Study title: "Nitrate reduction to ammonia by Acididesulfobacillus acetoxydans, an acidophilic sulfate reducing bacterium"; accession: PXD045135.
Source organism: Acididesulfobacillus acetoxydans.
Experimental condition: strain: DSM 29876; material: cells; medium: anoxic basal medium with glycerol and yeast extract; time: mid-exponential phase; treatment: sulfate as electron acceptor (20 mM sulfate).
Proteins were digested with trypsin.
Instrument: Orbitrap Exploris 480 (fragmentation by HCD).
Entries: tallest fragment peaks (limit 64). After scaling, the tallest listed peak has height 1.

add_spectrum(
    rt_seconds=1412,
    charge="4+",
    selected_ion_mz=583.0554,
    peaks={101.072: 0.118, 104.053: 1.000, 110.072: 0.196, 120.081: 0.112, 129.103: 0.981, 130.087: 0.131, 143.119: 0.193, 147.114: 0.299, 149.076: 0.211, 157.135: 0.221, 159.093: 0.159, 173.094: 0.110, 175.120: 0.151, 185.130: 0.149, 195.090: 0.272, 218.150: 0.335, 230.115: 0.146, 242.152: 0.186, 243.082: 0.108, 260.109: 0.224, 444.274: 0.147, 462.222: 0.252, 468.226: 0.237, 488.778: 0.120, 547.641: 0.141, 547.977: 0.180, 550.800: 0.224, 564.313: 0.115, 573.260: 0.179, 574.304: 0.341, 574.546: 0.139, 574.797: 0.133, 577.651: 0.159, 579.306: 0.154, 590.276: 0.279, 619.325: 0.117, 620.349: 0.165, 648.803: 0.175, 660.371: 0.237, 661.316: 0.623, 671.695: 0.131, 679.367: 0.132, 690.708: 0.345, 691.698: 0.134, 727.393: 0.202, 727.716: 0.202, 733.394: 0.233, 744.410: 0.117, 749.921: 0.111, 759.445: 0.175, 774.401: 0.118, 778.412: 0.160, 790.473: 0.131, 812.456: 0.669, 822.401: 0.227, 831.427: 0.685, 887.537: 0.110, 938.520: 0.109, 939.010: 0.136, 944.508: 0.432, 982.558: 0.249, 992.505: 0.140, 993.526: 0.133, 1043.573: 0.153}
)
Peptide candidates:
- MQGHFTEKAQKVLGLAQDEAK	99%
PTMs: none | Calculated monoisotopic mass: 2328.1896 Da | Mass error: +1.2 ppm | Explained intensity: 56% | Bonds covered: 14 of 20 | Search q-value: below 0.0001 | Protein's organism: Acididesulfobacillus acetoxydans | Neutral mass: 2328.192 Da | Residues the ladder does not order: F5-E7, K8-K11, D18-E19
Peak assignments: 101.072: Q immonium, 104.053: M immonium, 110.072: H immonium, 120.081: F immonium, 129.103: y1-H2O, 130.087: y1-NH3, 147.114: y1, 157.135: LA-CO internal, 185.130: LA internal, 195.090: GH internal, 218.150: y2, 242.152: GLA internal, 243.082: b2-NH3, 260.109: b2, 462.222: y4, 573.260: y5-NH3, 590.276: y5, 661.316: y6, 671.695: y18+++, 690.708: y19+++, 733.394: y20+++, 749.921: y14++, 774.401: y7, 778.412: b14++, 831.427: y8, 938.520: y17++, 944.508: y9, 1043.573: y10